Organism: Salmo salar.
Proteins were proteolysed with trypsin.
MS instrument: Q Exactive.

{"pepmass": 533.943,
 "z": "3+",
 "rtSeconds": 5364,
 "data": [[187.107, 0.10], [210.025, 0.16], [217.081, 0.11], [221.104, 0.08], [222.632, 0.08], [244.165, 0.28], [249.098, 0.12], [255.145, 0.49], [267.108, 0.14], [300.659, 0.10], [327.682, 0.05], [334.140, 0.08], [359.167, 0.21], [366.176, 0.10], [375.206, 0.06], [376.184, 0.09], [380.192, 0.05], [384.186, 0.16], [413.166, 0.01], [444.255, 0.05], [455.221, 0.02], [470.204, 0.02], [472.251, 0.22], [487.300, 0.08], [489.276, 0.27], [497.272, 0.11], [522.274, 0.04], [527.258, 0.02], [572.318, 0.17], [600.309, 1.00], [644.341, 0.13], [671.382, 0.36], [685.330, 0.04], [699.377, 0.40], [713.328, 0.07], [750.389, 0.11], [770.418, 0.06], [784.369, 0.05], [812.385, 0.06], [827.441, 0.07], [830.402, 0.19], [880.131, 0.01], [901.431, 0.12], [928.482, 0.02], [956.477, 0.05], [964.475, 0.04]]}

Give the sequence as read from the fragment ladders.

A precursor at m/z 533.943 with charge 3+ means a neutral mass of 1598.807 Da.

Stepping through the y ions from the C-terminus, beginning from water plus a proton (19.018):
y2 255.145: +236.127 = a mass that would fit H + V
y3 384.186: +129.041 = E
y4 497.272: +113.086 = L/I
y5 644.341: +147.069 = F
y ion 830.402: +186.061 = a mass that would fit W, or A + D, or E + G
y ion 901.431: +71.029 = A
Subtract the last y ion from the whole peptide (MH+): 698.38 = a gap (residues unknown)

b ladder as read from the N-terminus, with a proton (1.007) as the base:
b ion 359.167: +358.160 = a gap (residues unknown)
b ion 472.251: +113.084 = L/I
b ion 600.309: +128.058 = Q
b ion 699.377: +99.068 = V
b ion 770.418: +71.041 = A
b ion 827.441: +57.023 = G
b ion 956.477: +129.036 = E

Combined: <gap 358.160>LQVAGEFLE<gap 236.127>. These steps give only the mass of each gap. I and L are not distinguished.

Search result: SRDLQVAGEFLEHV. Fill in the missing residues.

Gap 358.160 -> SRD (358.160)
Gap 236.127 -> HV (236.127)
Total: 1598.805 Da calculated, 1598.807 Da from the precursor.

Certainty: secure
Fragment assignments: 249.098 = internal-EH-H2O; 255.145 = y2; 267.108 = internal-EH; 300.659 = b5^2; 334.140 = internal-GEF; 359.167 = b3; 366.176 = y3-H2O; 380.192 = internal-LEH; 384.186 = y3; 444.255 = a4; 455.221 = b4-NH3; 472.251 = b4; 497.272 = y4; 527.258 = internal-FLEH; 572.318 = a5; 600.309 = b5; 644.341 = y5; 671.382 = a6; 699.377 = b6; 770.418 = b7; 812.385 = y7-H2O; 827.441 = b8; 830.402 = y7; 901.431 = y8; 928.482 = a9; 956.477 = b9